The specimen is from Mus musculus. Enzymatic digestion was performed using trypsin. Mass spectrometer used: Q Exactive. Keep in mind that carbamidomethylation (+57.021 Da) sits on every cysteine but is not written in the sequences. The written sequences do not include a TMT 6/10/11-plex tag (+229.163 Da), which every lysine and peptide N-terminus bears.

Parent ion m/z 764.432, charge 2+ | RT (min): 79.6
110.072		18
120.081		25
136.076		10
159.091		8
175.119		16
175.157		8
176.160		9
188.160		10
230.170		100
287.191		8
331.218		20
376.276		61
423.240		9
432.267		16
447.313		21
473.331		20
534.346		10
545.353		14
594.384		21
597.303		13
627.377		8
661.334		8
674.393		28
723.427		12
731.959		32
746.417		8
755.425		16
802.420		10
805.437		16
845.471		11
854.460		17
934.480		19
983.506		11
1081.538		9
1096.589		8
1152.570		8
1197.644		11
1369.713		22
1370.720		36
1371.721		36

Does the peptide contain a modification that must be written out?
No, none to report.

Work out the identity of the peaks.
376.28 [y_1 +K] | 447.31 [y_2 +A] | 594.38 [y_3 +F] | 723.43 [y_4 +E] | 854.46 [y_5 +M] | 983.51 [y_6 +E] | 1096.59 [y_7 +L] | 1197.64 [y_8 +T] | 331.22 [b_1 +T] | 432.27 [b_2 +T] | 545.35 [b_3 +L] | 674.39 [b_4 +E] | 805.44 [b_5 +M] | 934.48 [b_6 +E] | 1081.54 [b_7 +F] | 1152.57 [b_8 +A] | 755.43 [precursor-H2O++] | 120.08 [F immonium] | 230.17 [cleaved tag]

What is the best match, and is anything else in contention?
* TTLEMEFAK (99%)

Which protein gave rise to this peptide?
Rho GTPase-activating protein 45 (Arhgap45, Q3TBD2), residues 306 to 314.